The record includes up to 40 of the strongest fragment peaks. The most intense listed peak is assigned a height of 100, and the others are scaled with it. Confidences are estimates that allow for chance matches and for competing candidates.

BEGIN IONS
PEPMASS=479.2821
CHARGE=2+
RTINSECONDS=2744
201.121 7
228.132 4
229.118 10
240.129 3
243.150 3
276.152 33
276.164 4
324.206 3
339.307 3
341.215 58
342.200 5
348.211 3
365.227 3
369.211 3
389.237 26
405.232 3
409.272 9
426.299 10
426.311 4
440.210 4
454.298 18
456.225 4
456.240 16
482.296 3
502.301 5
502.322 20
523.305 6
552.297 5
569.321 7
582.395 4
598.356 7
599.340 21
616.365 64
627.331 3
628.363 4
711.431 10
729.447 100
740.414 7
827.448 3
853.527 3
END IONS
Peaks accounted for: y2 +KE = 276.152, y3 +I = 389.237, y4 +L = 502.322, y5 +N = 616.365, y6 +L = 729.447, y6++ = 365.227, b2 +DI = 229.118, b3 +L = 342.200, b4 +N = 456.240, b5 +L = 569.321, y4-NH3++ = 243.150, y5-H2O = 598.356, y5-NH3 = 599.340, y6-H2O = 711.431, b5-NH3 = 552.297, a2 = 201.121, internal-LN = 228.132, internal-ILN = 341.215, internal-ILNL = 454.298
Best match: DILNLIKE, secure, 99%
Mods: none
Mass error: -4.8 ppm
Intensity explained: 82%
Backbone bonds with an ion: 5 of 7
Source protein: Glutamine synthetase (glnA, A0A0H3C9D7)
Location: 6-13
Species: Caulobacter vibrioides
Cleavage: one end was not made by the enzyme
Stretches of unproven order: D1-I2, K7-E8

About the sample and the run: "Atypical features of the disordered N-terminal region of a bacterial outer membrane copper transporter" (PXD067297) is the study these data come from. Source organism: Caulobacter vibrioides NA1000. Recorded for this sample: strain: NA1000; medium: PYE. The digest was prepared with trypsin. Data acquired on timsTOF Pro.